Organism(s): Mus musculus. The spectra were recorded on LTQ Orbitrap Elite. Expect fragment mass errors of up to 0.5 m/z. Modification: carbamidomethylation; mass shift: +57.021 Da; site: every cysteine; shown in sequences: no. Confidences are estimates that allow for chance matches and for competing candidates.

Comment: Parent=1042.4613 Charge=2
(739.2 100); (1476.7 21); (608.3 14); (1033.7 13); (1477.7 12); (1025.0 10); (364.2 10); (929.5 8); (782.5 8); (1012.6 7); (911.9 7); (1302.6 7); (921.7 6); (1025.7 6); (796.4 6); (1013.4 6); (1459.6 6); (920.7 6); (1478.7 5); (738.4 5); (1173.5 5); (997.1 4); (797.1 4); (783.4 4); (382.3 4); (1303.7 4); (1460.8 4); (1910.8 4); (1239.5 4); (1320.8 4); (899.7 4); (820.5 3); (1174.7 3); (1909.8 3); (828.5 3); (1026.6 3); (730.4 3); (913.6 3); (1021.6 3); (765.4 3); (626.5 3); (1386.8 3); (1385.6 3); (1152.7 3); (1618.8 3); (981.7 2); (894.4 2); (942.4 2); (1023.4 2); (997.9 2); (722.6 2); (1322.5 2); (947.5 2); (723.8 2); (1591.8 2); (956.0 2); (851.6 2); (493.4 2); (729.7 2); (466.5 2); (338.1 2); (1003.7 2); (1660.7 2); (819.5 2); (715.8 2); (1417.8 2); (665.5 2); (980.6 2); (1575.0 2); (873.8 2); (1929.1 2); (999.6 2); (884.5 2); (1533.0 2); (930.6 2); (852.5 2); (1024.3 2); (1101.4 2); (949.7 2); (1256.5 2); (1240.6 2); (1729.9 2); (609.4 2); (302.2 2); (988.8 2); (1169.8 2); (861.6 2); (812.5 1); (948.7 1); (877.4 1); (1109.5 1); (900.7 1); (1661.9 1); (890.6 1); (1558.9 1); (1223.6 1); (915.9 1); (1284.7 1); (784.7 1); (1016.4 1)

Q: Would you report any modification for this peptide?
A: No, there is none to report.

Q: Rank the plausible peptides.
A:
1) IIHEDGYSEEECRQYR	0.99

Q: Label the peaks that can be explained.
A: y_2 (338.1), y_3 (466.5), y_5 (782.5), y_11 (1476.7), y_11 2+ (739.2), y_12 (1591.8), y_12 2+ (796.4), y_14 2+ (929.5), b_3 (364.2), b_4 (493.4), b_5 (608.3), b_7 (828.5), b_10 (1173.5), b_11 (1302.6), b_13 (1618.8), b_15 (1909.8), y_5-NH3 (765.4), y_6-NH3 (894.4), y_7-NH3 (1023.4), y_8-NH3 (1152.7), y_9-NH3 (1239.5), y_11-NH3 (1459.6), parent-H2O 2+ (1033.7), b_5 isotope (609.4), y_5 isotope (783.4), y_7-NH3 isotope (1024.3), y_9-NH3 isotope (1240.6), b_11 isotope (1303.7), y_11 isotope (1477.7), b_15 isotope (1910.8)